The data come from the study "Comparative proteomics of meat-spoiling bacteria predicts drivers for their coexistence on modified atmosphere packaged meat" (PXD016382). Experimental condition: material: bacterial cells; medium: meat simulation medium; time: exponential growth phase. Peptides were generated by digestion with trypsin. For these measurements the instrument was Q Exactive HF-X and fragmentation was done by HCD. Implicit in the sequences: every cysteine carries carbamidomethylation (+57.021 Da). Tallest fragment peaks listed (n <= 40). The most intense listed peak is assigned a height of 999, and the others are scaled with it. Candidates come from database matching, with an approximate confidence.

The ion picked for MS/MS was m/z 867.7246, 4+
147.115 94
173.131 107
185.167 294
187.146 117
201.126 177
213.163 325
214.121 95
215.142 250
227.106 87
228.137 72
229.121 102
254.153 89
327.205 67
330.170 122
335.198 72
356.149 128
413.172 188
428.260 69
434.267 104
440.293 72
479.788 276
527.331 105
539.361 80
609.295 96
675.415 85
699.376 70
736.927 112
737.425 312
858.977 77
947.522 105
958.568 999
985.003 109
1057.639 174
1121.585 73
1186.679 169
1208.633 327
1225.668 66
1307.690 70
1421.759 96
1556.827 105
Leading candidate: LVLNVGYSHPVEFTPEEGITVEVPSNTSVIIK (confidence 90%)
PTMs: none
Elemental formula: C158H251N37O50
Monoisotopic mass: 3466.8236 Da
Backbone bonds with an ion: 10 of 31
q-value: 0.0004
Measured neutral mass: 3466.869 Da
Stretches of unproven order: L1-V2, L3-N4, G6-T14, P15-G18, I19-V21, P24-V29
Explained peaks:
- y(1), 147.115
- internal-TV-CO, 173.131
- a(2), 185.167
- y(3)++, 187.146
- internal-TV, 201.126
- b(2), 213.163
- internal-NV, 214.121
- internal-PE, 227.106
- internal-LN, 228.137
- internal-VE, 229.121
- internal-VLN, 327.205
- internal-TVE, 330.170
- internal-PEE, 356.149
- internal-PEEG, 413.172
- b(4), 440.293
- y(9)++, 479.788
- b(5), 539.361
- y(18)-H2O++, 947.522
- y(9), 958.568
- b(18)++, 985.003
- y(10), 1057.639
- y(11), 1186.679
- b(14), 1556.827
Probably mixed in: TLVNVSDSMIAGIVTSK/2 at m/z 867.98, with b(2) 215.142, y(3) 335.198, y(4) 434.267, y(7) 675.415, y(12) 1208.633